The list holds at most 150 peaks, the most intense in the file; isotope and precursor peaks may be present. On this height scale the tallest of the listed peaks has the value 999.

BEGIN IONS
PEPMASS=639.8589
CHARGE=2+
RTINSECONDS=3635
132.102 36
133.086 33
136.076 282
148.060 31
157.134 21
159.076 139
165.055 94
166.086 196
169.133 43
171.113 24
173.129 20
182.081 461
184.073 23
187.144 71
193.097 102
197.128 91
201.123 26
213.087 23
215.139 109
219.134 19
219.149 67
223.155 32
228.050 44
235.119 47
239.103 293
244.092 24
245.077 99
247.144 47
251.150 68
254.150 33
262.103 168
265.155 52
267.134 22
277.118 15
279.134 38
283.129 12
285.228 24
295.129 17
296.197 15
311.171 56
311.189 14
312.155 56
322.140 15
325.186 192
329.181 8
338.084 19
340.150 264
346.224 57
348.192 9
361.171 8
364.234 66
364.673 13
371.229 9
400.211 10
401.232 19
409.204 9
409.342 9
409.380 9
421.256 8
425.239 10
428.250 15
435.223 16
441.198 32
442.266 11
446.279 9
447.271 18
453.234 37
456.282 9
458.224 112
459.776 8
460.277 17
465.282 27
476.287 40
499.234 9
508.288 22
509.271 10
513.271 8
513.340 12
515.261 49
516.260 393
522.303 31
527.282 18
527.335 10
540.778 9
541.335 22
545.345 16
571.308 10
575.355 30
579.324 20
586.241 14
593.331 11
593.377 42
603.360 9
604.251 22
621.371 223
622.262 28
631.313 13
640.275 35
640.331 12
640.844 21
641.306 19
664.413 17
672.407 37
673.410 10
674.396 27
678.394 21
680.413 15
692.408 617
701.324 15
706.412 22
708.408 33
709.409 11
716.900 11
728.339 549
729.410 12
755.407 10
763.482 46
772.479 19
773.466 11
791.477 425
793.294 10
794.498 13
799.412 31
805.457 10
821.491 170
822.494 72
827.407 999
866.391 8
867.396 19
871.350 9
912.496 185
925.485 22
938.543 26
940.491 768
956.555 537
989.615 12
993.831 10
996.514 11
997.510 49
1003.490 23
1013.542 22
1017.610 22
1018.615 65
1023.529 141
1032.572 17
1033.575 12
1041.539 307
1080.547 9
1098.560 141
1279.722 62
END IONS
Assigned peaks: 136.076 [Y immonium]; 148.060 [y1]; 219.149 [a2]; 244.092 [y2-H2O]; 245.077 [y2-NH3]; 247.144 [b2]; 262.103 [y2]; 361.171 [y3]; 441.198 [y4-NH3]; 458.224 [y4]; 459.776 [b8++]; 527.335 [b5-H2O]; 545.345 [b5]; 571.308 [y5]; 680.413 [a6]; 708.408 [b6]; 709.409 [b6 isotope]; 821.491 [b7]; 822.494 [b7 isotope]; 989.615 [a9]; 1017.610 [b9]; 1032.572 [y9]; 1033.575 [y9 isotope]
Best candidate: FVVKAYLPVNE, 90%
PTMs: none; Elemental formula: C62H95N13O16; Error: +1.0 ppm; Cleavages seen: 7 of 10; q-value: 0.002; Protein: Elongation factor 2 (EEF2, P13639); Residues: 782-792; Neutral mass: 1277.703 Da
Probable co-eluting peptide: RIMDPDVITGY (2+, m/z 640.32): 182.081 [y1]; 239.103 [y2]; 340.150 [y3]; 401.232 [b3]; 453.234 [y4]; 516.260 [b4]; 728.339 [b6]; 827.407 [b7]; 940.491 [b8]; 1041.539 [b9]; 1098.560 [b10]

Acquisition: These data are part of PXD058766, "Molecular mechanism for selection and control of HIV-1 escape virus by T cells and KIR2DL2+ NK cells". Species listed for the study: Homo sapiens and Human immunodeficiency virus 1. HLA class I-peptide complexes immunoprecipitated with W6/32 from infected cells, acid-eluted, RP-HPLC pre-fractionated into odd/even pools; nanoLC C18 60 min gradient, Q Exactive HF-X DDA, HCD. Experimental condition: strain: CD4.221-C*12:02; material: B lymphoblastoid cells; treatment: HIV-1 NL4-3 PolV472A infection; genotype: virus Pol V472A mutant; time: 3 days post infection; extract: HLA class I peptides (W6/32 immunoprecipitation); fraction: odd fraction pool. The peptides under study were measured in the absence of a protease digestion step.